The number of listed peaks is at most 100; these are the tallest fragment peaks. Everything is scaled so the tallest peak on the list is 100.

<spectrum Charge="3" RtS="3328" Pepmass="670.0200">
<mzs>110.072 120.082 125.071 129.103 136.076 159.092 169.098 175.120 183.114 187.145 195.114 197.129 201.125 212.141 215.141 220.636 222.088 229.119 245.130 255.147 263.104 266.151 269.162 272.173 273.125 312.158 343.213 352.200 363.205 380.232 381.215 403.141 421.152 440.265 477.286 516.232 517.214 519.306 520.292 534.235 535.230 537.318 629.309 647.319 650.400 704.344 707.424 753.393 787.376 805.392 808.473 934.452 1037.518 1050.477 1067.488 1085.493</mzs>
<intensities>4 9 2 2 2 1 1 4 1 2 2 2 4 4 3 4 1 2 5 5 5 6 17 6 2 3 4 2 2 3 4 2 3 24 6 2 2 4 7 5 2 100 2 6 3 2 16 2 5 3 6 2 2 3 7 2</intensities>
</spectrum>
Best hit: [Acetyl]-DNNLLGRFDLTGIPPAPR, 90%
Modifications: acetylation on the N-terminus
Molecular formula: C89H142N26O27
Calculated mass: 2007.0538 Da
Precursor error: -7.8 ppm
Explained intensity: 71%
Bond coverage: 8 of 17
Protein: Heat shock 70 kDa protein 1-like (HSPA1L, P34931)
Organism: Homo sapiens
Order taken from the database: D1-L10
Annotated peaks:
ion	m/z
imm. F	120.082
internal PA	169.098
y1	175.120
internal LT-CO	187.145
internal PP	195.114
internal LT-H2O	197.129
internal DL-CO	201.125
internal LT	215.141
y4++	220.636
internal DL	229.119
y2-NH3	255.147
internal FD	263.104
internal PPA	266.151
y5++	269.162
y2	272.173
y3	343.213
internal PPAP	363.205
y4	440.265
y5-NH3	520.292
y5	537.318
y6	650.400
y7	707.424
y8	808.473

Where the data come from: Derived from Homo sapiens. Proteins were proteolysed with trypsin. Tandem mass spectra were obtained by HCD.